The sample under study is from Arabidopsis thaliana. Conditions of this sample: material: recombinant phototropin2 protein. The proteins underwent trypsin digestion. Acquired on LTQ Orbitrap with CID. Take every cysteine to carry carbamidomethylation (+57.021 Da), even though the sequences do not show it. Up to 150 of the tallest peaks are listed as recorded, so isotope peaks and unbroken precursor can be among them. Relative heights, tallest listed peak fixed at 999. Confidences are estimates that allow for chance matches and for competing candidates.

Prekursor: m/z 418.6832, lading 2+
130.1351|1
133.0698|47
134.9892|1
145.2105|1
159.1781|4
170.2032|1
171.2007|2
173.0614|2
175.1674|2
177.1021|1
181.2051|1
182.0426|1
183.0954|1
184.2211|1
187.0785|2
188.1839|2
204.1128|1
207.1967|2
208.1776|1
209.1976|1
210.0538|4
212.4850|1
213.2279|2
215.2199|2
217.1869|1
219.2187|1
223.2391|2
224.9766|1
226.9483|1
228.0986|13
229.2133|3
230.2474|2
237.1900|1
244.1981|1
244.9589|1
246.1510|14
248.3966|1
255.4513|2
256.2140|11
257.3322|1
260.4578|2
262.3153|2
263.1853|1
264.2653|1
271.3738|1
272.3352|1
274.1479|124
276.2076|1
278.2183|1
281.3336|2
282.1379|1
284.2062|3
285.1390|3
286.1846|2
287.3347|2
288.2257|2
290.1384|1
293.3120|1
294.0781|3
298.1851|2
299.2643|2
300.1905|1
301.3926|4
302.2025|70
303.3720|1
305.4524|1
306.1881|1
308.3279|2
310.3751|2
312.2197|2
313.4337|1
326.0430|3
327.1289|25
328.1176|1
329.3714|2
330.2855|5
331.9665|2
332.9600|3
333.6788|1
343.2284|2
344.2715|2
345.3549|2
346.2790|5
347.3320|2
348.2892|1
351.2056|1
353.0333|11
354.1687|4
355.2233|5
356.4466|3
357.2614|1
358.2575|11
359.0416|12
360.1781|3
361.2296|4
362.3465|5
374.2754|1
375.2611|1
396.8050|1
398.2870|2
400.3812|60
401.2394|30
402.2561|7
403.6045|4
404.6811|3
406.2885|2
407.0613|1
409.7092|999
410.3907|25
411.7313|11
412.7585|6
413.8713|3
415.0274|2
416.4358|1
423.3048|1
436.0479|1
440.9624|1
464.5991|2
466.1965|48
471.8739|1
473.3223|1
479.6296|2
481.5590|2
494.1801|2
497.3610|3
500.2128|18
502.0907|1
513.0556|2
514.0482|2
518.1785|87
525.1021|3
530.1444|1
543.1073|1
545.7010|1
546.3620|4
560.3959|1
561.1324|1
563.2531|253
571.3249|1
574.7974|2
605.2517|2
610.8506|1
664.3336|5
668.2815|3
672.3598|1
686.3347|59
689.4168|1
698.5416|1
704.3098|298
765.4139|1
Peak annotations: 466.1965 [y3]; 563.2531 [y4]; 664.3336 [y5]; 173.0614 [b2]; 704.3098 [b6]; 500.2128 [b5-H2O]
Possible peptides:
1. DGTPFWN, 0.99
Mods: none
Molecular formula: C39H49N9O12
Calculated mass: 835.3501 Da
Precursor error: +2.1 ppm
Cleavages seen: 4 of 6
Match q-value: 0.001
Neutral mass: 835.352 Da
Specificity: one end was not made by the enzyme
Order not fixed by the main ion series: D1-G2, F5-W6